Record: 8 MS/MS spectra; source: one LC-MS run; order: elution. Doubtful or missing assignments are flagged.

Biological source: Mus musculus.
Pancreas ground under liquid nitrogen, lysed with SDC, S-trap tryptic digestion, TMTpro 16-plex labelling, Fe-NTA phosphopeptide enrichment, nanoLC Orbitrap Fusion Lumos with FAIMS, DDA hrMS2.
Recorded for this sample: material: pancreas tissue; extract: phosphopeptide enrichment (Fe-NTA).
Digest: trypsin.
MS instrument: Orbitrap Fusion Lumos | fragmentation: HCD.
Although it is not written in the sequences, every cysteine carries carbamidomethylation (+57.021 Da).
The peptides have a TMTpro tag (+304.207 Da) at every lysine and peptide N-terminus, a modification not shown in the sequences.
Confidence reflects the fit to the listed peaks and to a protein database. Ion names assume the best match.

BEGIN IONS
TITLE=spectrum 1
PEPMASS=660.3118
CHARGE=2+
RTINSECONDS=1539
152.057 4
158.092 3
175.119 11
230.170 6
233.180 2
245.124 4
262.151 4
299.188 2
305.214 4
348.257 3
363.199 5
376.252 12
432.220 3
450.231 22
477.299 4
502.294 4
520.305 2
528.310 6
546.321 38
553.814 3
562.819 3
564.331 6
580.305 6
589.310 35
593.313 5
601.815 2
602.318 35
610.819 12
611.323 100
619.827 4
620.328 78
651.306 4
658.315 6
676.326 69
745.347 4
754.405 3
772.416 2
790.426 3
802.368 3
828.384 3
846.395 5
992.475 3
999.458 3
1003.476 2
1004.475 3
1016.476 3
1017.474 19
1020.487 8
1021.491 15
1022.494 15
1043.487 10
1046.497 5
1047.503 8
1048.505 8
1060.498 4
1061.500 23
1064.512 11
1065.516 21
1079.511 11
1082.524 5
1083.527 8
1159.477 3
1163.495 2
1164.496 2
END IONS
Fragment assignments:
| m/z | ion |
|---|---|
| 158.09 | y1-NH3 |
| 175.12 | y1 |
| 245.12 | y2-NH3 |
| 262.15 | y2 |
| 305.21 | intact tag |
| 348.26 | a1 |
| 363.20 | y3 |
| 376.25 | b1 |
| 432.22 | y4-H2O |
| 450.23 | y4 |
| 477.30 | b2 |
| 546.32 | b3-H3PO4 |
| 611.32 | parent-H3PO4²⁺ |
| 651.31 | parent-H2O²⁺ |
| 658.32 | y6-H2O |
| 676.33 | y6 |
| 745.35 | y7-H3PO4 |
| 772.42 | b5-H3PO4 |
| 846.40 | y8-H3PO4 |
Leading candidate: ATS(ph)PESTSR
Assignment confidence: confident
Calculated mass: 1318.6091 Da

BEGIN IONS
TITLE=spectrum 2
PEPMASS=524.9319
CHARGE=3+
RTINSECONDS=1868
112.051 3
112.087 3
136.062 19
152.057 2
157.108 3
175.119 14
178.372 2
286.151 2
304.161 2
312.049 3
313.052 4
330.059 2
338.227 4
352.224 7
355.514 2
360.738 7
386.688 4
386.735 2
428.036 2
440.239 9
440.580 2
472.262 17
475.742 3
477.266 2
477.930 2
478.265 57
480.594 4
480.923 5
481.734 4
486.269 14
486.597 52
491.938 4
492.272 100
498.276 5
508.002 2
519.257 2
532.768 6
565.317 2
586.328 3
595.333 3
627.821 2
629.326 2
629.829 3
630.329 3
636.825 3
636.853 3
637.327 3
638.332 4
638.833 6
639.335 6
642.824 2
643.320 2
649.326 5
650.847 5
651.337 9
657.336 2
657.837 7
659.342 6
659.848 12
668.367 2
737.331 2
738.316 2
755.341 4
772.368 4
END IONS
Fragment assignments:
| m/z | ion |
|---|---|
| 112.09 | Imm-R-NH3 |
| 157.11 | y1-H2O |
| 175.12 | y1 |
| 286.15 | y2-H2O |
| 304.16 | y2 |
| 352.22 | b3²⁺ |
| 386.69 | y6-H3PO4²⁺ |
| 386.74 | b4-H3PO4²⁺ |
| 492.27 | parent-H3PO4³⁺ |
| 519.26 | parent-NH3³⁺ |
| 586.33 | b7-H3PO4²⁺ |
| 650.85 | b8-H3PO4²⁺ |
| 772.37 | y6-H3PO4 |
Leading candidate: RLES(ph)NERER
Assignment confidence: confident
Calculated mass: 1571.7742 Da

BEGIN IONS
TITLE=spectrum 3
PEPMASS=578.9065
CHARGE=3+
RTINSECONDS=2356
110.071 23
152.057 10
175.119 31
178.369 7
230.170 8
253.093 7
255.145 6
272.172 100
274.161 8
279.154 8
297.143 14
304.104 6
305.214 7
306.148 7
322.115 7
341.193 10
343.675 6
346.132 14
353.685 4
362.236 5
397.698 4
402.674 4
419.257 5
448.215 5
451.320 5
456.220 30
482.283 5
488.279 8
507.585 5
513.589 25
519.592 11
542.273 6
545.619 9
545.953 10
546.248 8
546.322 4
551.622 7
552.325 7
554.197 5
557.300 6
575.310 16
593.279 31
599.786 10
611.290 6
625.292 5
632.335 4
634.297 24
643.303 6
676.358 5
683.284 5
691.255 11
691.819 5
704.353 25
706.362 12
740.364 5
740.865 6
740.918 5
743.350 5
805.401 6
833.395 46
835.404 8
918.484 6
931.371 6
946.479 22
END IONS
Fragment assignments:
| m/z | ion |
|---|---|
| 110.07 | Imm-H |
| 175.12 | y1 |
| 253.09 | internal HD |
| 255.15 | y2-NH3 |
| 272.17 | y2 |
| 297.14 | y5-H3PO4²⁺ |
| 305.21 | intact tag |
| 341.19 | y3-H3PO4 |
| 346.13 | y5²⁺ |
| 353.69 | y6-H3PO4²⁺ |
| 362.24 | b1 |
| 402.67 | y6²⁺ |
| 419.26 | b2 |
| 456.22 | y4-H3PO4 |
| 488.28 | b3-H3PO4 |
| 542.27 | b8-H3PO4²⁺ |
| 546.25 | parent-H3PO4³⁺ |
| 554.20 | y4 |
| 575.31 | b4-H3PO4 |
| 593.28 | y5-H3PO4 |
| 599.79 | b9-H3PO4²⁺ |
| 683.28 | b10-H3PO4²⁺ |
| 691.26 | y5 |
| 704.35 | b5-H3PO4 |
| 706.36 | y6-H3PO4 |
| 833.40 | b6-H3PO4 |
| 835.40 | y7-H3PO4 |
| 931.37 | b6 |
| 946.48 | b7-H3PO4 |
Leading candidate: GGS(ph)SEELHDS(ph)PR
Assignment confidence: likely
Close rivals: GGSS(ph)EELHDS(ph)PR [unlikely]
Too few site-determining ions to place the modification firmly.

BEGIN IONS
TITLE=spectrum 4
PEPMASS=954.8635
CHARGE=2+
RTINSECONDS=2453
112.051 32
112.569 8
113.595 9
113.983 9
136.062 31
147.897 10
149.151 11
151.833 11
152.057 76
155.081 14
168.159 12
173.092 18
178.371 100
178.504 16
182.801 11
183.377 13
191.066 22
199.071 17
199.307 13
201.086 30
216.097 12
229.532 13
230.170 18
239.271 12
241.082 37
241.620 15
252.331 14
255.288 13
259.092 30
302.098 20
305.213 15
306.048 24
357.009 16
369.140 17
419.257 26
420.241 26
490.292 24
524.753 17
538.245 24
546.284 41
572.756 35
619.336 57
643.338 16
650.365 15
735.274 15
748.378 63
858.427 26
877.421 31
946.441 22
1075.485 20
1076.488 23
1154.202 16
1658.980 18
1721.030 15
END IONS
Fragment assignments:
| m/z | ion |
|---|---|
| 191.07 | y2 |
| 302.10 | y3-H2O |
| 305.21 | intact tag |
| 419.26 | b1 |
| 490.29 | b2 |
| 619.34 | b3 |
| 748.38 | b4 |
| 877.42 | b5 |
| 946.44 | b6-H3PO4 |
| 1075.49 | b7-H3PO4 |
| 1076.49 | b7-H3PO4 isotope |
Leading candidate: NAEEES(ph)ESEAEEGD
Assignment confidence: probable
Calculated mass: 1907.7118 Da

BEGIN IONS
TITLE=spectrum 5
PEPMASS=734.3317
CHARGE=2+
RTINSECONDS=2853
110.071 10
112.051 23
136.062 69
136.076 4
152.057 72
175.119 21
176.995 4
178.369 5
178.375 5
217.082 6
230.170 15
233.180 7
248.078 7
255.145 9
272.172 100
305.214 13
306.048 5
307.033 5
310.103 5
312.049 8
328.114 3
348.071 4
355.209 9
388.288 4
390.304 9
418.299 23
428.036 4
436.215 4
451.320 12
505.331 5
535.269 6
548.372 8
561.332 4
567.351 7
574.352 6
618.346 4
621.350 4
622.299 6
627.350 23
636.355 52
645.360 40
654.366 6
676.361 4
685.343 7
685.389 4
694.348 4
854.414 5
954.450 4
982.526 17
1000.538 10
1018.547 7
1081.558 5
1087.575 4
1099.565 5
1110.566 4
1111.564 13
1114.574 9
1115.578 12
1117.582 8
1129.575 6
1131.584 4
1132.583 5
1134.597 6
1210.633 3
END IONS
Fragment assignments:
| m/z | ion |
|---|---|
| 175.12 | y1 |
| 255.15 | y2-NH3 |
| 272.17 | y2 |
| 305.21 | intact tag |
| 355.21 | y3-H3PO4 |
| 390.30 | a1 |
| 418.30 | b1 |
| 505.33 | b2 |
| 574.35 | b3-H3PO4 |
| 685.34 | parent-H3PO4²⁺ |
Leading candidate: LSS(ph)TGGQT(ph)PR
Assignment confidence: probable
Close rivals: LSST(ph)GGQT(ph)PR [unlikely]
Too few site-determining ions to place the modification firmly.
Calculated mass: 1466.6492 Da

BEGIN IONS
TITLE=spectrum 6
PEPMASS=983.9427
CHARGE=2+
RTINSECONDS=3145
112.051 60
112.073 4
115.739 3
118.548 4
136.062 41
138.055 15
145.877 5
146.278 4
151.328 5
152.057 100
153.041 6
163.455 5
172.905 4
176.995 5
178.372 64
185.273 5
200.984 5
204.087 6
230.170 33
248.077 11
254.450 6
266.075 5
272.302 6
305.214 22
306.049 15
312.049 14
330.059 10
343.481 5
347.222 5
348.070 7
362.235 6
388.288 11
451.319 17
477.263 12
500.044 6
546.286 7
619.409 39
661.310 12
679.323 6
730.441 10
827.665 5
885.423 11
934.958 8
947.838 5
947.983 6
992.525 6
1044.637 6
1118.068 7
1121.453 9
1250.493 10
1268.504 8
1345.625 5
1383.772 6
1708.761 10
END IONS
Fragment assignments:
| m/z | ion |
|---|---|
| 305.21 | intact tag |
| 362.24 | b1 |
| 451.32 | y1 |
| 477.26 | b2 |
| 546.29 | b3-H2O |
| 619.41 | y3 |
| 661.31 | b4-H2O |
| 679.32 | b4 |
| 730.44 | y4-H2O |
| 934.96 | parent-H3PO4²⁺ |
| 992.53 | y6 |
| 1121.45 | b8-H3PO4 |
| 1250.49 | b9-H3PO4 |
Leading candidate: GDSDS(ph)EEDEPAK
Assignment confidence: possible
Close rivals: GDS(ph)DSEEDEPAK [possible]
Too few site-determining ions to place the modification firmly.

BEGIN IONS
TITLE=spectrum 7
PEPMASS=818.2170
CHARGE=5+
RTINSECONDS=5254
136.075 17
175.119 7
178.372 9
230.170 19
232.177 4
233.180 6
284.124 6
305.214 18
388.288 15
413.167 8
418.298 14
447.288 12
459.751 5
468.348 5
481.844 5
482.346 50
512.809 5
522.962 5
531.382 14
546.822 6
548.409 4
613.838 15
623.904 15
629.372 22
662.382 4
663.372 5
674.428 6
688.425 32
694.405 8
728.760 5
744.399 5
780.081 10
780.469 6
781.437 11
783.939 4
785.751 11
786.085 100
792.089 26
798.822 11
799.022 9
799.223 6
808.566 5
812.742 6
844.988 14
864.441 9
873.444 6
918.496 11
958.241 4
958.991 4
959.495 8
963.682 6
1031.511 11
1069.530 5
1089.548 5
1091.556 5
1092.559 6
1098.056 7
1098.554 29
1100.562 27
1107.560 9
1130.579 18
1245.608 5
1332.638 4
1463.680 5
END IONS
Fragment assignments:
| m/z | ion |
|---|---|
| 136.08 | Imm-Y |
| 284.12 | internal PGE |
| 305.21 | intact tag |
| 413.17 | internal PGEE |
| 418.30 | b1 |
| 459.75 | y5²⁺ |
| 482.35 | b3²⁺ |
| 522.96 | y8³⁺ |
| 531.38 | b2 |
| 623.90 | b6²⁺ |
| 688.43 | b7²⁺ |
| 694.41 | y3 |
| 780.47 | b9²⁺ |
| 781.44 | y4 |
| 783.94 | y8²⁺ |
| 844.99 | b10²⁺ |
| 918.50 | y5 |
| 963.68 | b3 |
| 1069.53 | y13-H3PO4²⁺ |
Leading candidate: LLKPGEEPSEYT(ph)DEEDTKDHSKQD
Assignment confidence: possible
Close rivals: LLKPGEEPSEY(ph)TDEEDTKDHSKQD [possible]
Too few site-determining ions to place the modification firmly.

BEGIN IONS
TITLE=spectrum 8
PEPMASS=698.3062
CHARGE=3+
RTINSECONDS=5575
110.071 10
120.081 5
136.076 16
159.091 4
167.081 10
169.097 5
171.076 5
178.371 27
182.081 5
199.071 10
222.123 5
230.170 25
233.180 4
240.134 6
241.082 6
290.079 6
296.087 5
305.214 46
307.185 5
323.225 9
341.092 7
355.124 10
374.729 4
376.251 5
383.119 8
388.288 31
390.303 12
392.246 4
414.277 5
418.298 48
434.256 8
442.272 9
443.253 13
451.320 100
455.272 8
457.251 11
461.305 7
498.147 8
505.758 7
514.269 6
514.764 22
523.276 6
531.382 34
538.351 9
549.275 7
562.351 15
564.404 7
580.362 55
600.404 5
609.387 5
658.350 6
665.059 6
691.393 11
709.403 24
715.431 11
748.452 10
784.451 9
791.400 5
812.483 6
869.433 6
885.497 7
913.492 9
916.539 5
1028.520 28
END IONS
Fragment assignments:
| m/z | ion |
|---|---|
| 305.21 | intact tag |
| 390.30 | a1 |
| 418.30 | b1 |
| 451.32 | y1 |
| 531.38 | b2 |
| 562.35 | y2-H2O |
| 580.36 | y2 |
| 600.40 | b3-H3PO4 |
| 691.39 | y3-H2O |
| 709.40 | y3 |
| 715.43 | b4-H3PO4 |
| 869.43 | y4 |
Leading candidate: ILS(ph)DS(ph)EDCEEK
Assignment confidence: confident
Calculated mass: 2091.8970 Da